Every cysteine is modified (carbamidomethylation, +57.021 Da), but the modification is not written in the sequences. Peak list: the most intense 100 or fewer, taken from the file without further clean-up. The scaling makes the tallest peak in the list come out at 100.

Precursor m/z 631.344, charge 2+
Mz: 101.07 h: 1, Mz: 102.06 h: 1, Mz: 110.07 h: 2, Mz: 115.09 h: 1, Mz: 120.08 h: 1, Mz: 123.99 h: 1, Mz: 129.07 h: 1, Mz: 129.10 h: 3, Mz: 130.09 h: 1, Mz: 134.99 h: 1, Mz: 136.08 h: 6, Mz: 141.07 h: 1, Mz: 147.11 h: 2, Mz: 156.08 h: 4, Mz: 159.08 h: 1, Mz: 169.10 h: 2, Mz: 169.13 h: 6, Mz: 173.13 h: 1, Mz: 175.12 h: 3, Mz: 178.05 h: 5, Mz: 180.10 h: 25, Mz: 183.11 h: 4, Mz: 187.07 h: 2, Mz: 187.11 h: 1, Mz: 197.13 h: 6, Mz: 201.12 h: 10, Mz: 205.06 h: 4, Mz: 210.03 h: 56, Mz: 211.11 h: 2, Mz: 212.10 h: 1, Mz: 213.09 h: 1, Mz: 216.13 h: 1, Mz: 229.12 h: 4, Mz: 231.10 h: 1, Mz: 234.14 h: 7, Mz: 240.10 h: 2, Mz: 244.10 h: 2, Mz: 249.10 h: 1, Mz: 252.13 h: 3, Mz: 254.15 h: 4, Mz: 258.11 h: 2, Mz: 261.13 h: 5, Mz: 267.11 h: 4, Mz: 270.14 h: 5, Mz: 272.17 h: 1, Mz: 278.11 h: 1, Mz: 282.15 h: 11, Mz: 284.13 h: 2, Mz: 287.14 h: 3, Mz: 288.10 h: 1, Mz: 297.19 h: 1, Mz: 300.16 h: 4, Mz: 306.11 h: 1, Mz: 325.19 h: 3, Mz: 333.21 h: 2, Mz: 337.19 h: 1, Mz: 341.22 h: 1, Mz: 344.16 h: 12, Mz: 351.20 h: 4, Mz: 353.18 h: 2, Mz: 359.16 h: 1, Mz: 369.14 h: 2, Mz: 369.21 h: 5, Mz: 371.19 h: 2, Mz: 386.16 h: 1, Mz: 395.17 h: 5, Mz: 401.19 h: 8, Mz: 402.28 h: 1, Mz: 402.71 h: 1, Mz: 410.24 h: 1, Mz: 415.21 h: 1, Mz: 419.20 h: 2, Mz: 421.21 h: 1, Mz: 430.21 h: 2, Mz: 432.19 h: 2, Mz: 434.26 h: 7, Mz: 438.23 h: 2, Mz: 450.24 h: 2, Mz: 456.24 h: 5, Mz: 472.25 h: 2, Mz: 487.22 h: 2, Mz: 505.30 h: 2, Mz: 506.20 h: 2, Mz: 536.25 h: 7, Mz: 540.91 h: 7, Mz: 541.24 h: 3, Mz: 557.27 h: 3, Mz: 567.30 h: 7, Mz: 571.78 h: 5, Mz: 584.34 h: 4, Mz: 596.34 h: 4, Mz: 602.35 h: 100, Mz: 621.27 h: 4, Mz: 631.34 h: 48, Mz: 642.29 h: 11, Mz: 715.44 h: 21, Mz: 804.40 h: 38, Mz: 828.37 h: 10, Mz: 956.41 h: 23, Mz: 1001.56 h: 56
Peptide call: LM[+15.9949]GTQLPATVSK [99%]
Modified residues: oxidation on M2
Elemental formula: C54H96N14O18S
Share of listed intensity explained: 39%
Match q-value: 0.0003
Protein match: Uncharacterized protein (CHLRE_03g182900v5, A8JH74)
Neutral mass: 1260.673 Da
Identified fragments: 147.11 [y(1)], 234.14 [y(2)], 333.21 [y(3)], 434.26 [y(4)], 505.30 [y(5)], 602.35 [y(6)], 715.44 [y(7)], 1001.56 [y(10)], 261.13 [b(2)], 419.20 [b(4)], 129.10 [y(1)-18], 130.09 [y(1)-17], 216.13 [y(2)-18], 584.34 [y(6)-18], 197.13 [b(2)-64], 254.15 [b(3)-64], 401.19 [b(4)-18], 596.34 [b(6)-64], 252.13 [PAT-18 internal], 270.14 [PAT internal], 287.14 [GTQ internal], 288.10 [M[+15.9949]GT-18 internal], 306.11 [M[+15.9949]GT internal], 369.21 [PATV internal], 410.24 [QLPA internal], 456.24 [PATVS internal], 101.07 [imm Q]

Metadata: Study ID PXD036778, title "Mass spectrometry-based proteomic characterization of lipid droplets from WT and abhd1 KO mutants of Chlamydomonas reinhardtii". The sample is from Chlamydomonas reinhardtii. Experimental condition: material: isolated lipid droplets; treatment: nitrogen starvation; genotype: wild type. The proteins had been digested by trypsin. Measurements were performed with Q Exactive HF as the instrument.